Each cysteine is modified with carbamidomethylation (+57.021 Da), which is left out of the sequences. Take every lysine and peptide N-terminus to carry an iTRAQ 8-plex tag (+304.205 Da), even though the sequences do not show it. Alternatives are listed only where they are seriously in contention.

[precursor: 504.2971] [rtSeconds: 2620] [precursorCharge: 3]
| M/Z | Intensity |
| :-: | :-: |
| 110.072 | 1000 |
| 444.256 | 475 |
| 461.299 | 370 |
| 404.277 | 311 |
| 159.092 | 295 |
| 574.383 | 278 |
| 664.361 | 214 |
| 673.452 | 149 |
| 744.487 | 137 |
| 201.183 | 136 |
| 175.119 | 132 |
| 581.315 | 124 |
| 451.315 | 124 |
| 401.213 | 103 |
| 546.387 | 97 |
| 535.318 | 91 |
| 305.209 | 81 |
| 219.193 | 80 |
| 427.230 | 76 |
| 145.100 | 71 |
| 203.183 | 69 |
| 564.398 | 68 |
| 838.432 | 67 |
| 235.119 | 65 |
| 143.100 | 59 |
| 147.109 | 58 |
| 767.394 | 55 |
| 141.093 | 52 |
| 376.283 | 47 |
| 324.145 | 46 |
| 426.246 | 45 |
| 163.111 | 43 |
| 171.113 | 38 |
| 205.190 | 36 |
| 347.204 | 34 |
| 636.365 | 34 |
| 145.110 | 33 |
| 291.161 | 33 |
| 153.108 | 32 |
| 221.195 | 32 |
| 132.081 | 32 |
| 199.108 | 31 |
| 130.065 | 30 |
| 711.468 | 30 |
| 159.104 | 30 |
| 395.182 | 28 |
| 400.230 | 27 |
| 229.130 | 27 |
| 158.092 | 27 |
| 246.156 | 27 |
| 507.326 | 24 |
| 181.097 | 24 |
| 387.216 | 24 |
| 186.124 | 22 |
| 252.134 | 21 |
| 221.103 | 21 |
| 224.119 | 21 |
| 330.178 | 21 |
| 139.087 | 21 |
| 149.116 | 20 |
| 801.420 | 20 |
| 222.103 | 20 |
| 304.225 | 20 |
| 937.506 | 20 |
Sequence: VGIVAWHPTAR [confident]
Elemental formula: C63[13C]7H111N20[15N]O16 | Matched intensity: 69% | Backbone bonds with an ion: 10 of 10 | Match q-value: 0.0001 | Source protein: Coronin-1C (CORO1C, Q9ULV4) | Taxon: Homo sapiens | Residues whose order the peaks leave open: none
Annotated peaks:
* 110.072 = H immonium
* 158.092 = y1-NH3
* 159.092 = W immonium
* 171.113 = GI internal
* 175.119 = y1
* 181.097 = PT-H2O internal
* 199.108 = PT internal
* 229.130 = y2-NH3
* 235.119 = HP internal
* 246.156 = y2
* 291.161 = y5++
* 324.145 = WH internal
* 330.178 = y3-NH3
* 347.204 = y3
* 376.283 = a1
* 395.182 = AWH internal
* 404.277 = b1
* 426.246 = y4-H2O
* 427.230 = y4-NH3
* 444.256 = y4
* 461.299 = b2
* 546.387 = a3
* 574.383 = b3
* 581.315 = y5
* 673.452 = b4
* 744.487 = b5
* 767.394 = y6
* 838.432 = y7
* 937.506 = y8

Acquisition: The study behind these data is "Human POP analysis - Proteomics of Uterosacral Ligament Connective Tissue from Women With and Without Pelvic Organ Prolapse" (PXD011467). Organism: Homo sapiens. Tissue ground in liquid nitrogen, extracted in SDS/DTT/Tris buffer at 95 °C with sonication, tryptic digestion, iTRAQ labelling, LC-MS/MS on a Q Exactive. Sample conditions: material: uterosacral ligament connective tissue. Digestion protease: trypsin. The instrument in this experiment was Q Exactive.